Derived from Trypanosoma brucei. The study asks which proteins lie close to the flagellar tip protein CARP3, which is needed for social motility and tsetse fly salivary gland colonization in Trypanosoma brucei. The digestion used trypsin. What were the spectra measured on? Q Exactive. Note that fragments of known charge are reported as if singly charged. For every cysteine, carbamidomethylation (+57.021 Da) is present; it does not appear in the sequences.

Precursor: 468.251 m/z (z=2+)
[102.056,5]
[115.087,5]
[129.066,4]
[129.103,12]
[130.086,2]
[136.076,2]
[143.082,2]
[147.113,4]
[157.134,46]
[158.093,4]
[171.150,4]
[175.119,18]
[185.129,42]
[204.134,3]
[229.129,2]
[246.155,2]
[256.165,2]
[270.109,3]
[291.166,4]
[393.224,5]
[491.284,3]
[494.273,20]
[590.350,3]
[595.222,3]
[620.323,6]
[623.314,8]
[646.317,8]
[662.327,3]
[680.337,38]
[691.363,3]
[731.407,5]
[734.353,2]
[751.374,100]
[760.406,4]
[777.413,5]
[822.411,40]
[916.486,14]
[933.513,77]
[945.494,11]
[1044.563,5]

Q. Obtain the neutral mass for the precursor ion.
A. Evaluating 2 × (m/z − 1.00728) gives 934.487 Da.

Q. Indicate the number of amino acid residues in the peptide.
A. 9 residues in total.

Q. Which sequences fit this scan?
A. LAAGETFAR [99%]

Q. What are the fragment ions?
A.
- 102.056: imm. E
- 115.087: internal-AA-CO
- 129.066: internal-AG
- 143.082: internal-AA
- 157.134: a2
- 158.093: y1-NH3
- 175.119: y1
- 185.129: b2
- 229.129: y2-NH3
- 246.155: y2
- 256.165: b3
- 393.224: y3
- 494.273: y4
- 623.314: y5
- 662.327: y6-H2O
- 680.337: y6
- 734.353: y7-NH3
- 751.374: y7
- 822.411: y8

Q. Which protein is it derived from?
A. Uncharacterized protein (Tb08.28A12.300, Q57WK2), residues 40 to 48.